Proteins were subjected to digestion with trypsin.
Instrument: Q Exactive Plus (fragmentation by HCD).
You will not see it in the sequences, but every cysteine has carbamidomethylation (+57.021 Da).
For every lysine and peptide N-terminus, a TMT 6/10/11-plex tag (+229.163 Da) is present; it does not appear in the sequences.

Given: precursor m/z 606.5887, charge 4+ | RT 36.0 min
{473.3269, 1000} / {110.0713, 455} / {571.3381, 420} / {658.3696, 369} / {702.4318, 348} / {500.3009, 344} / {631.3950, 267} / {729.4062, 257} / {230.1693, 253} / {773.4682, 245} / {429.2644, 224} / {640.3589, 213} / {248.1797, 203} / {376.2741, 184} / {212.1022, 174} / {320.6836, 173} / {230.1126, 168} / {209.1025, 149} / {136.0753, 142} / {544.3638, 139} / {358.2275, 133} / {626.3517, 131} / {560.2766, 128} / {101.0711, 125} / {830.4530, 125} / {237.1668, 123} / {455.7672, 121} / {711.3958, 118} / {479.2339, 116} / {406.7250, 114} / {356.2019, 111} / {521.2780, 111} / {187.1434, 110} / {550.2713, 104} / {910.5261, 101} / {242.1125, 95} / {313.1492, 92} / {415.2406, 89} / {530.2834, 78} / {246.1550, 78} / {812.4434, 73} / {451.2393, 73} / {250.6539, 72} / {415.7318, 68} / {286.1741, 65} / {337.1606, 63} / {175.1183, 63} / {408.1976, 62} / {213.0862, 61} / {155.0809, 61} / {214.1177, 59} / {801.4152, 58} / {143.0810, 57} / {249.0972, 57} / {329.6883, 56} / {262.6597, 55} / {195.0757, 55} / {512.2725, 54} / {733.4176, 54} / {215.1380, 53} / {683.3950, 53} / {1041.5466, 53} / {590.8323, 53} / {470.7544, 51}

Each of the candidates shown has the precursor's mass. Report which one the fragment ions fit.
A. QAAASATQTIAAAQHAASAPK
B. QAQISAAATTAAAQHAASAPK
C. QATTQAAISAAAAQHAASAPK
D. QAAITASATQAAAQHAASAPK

QAAASATQTIAAAQHAASAPK (A). The b and y ions that match come to 19 for A, 13 for B, 14 for C and 14 for D.

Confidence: 0.99
Peak assignments: y1 (376.2741) | y2 (473.3269) | y2^2+ (237.1668) | y3 (544.3638) | y4 (631.3950) | y5 (702.4318) | y6 (773.4682) | y7 (910.5261) | y7^2+ (455.7672) | y10^2+ (590.8323) | y11^2+ (626.3517) | y13^2+ (733.4176) | b1 (358.2275) | b2 (429.2644) | b3 (500.3009) | b4 (571.3381) | b5 (658.3696) | b6 (729.4062) | b7 (830.4530) | b5-H2O (640.3589) | b6-H2O (711.3958) | b7-H2O (812.4434) | b9-H2O (1041.5466) | int AA (143.0810) | int TI-CO (187.1434) | int HA (209.1025) | int TQ-H2O (212.1022) | int AAA (214.1177) | int TI (215.1380) | int TQ (230.1126) | int TIA (286.1741) | int AQH (337.1606) | int AAQH (408.1976) | imm. Q (101.0711) | imm. H (110.0713) | tag ion (230.1693)